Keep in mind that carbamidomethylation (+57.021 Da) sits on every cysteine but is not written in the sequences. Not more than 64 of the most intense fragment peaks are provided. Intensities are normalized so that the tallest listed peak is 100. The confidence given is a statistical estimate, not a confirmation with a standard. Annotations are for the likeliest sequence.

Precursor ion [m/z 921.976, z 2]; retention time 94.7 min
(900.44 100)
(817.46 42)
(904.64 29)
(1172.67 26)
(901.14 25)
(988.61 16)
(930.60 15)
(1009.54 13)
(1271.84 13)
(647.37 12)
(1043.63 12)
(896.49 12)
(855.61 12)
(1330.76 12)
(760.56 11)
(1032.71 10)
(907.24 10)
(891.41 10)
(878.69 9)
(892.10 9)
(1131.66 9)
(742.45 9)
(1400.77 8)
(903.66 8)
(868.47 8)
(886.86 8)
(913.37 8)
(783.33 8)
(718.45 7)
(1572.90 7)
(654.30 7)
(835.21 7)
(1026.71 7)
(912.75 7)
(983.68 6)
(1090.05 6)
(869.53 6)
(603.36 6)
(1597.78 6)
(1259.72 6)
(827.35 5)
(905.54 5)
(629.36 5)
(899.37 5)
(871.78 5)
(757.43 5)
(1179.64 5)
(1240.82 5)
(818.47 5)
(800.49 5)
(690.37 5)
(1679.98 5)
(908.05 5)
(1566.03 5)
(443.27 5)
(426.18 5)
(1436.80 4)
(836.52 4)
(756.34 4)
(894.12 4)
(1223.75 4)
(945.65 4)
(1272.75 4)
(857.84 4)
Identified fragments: y5 = 690.37, y8 +GLQ = 988.61, b6 = 629.36, b7 +I = 742.45, b8 +I = 855.61, y6-H2O = 800.49
Peptide candidates:
1. VGDEVEIIGLQEENKK[+43.0058] | 25%
2. VGDEVEIIGLQEENK[+43.0058]K | 10%
Same sequence; the site is what is uncertain.

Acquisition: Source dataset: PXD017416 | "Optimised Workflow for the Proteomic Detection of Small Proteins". The material is from Bacillus subtilis subsp. subtilis str. 168. Sample conditions: strain: 168 trp+; material: cells; extract: Lys-C digest; method: LTQ Orbitrap Elite, CID. Ion dissociation was performed by CID. Fragment m/z values are accurate only to about 0.5.